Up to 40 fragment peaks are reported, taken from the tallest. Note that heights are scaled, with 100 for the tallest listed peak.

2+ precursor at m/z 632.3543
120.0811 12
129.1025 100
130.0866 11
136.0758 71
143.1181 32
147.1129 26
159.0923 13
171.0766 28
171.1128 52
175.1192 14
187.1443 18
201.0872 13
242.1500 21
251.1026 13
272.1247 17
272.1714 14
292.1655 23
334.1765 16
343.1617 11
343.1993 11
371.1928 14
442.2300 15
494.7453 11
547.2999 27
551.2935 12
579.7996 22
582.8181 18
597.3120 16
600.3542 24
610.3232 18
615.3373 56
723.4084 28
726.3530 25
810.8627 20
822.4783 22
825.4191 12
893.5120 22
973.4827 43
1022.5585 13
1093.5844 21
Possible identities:
- VAAEAVLSM[Oxidation]TKK, probability 0.99
Calculated mass: 1262.6904 Da
Mass error: +2.9 ppm
Intensity explained: 52%
Backbone bonds with an ion: 8 of 11
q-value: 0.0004
Stretches of unproven order: S8-K11
Fragment ions: 147.1129 [y1+ +K], 610.3232 [y5+], 723.4084 [y6+ +L], 822.4783 [y7+ +V], 893.5120 [y8+ +A], 1022.5585 [y9+ +E], 1093.5844 [y10+ +A], 547.2999 [y10++], 582.8181 [y11++ +A], 171.1128 [b2+ +VA], 242.1500 [b3+ +A], 371.1928 [b4+ +E], 442.2300 [b5+ +A], 129.1025 [y1-H2O+], 130.0866 [y1-NH3+], 143.1181 [a2+], 343.1993 [a4+], 600.3542 [parent-CH4SO++], 272.1247 [internal AAE], 343.1617 [internal AAEA]

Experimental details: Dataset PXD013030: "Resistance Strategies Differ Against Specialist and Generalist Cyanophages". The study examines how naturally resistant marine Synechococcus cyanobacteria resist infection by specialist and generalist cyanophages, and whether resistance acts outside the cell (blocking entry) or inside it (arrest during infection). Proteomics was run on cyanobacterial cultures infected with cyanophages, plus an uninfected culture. Conditions of this sample: organism: Synechococcus; treatment: cyanophage infection. The enzyme used for digestion was trypsin. Acquisition: HCD on Q Exactive.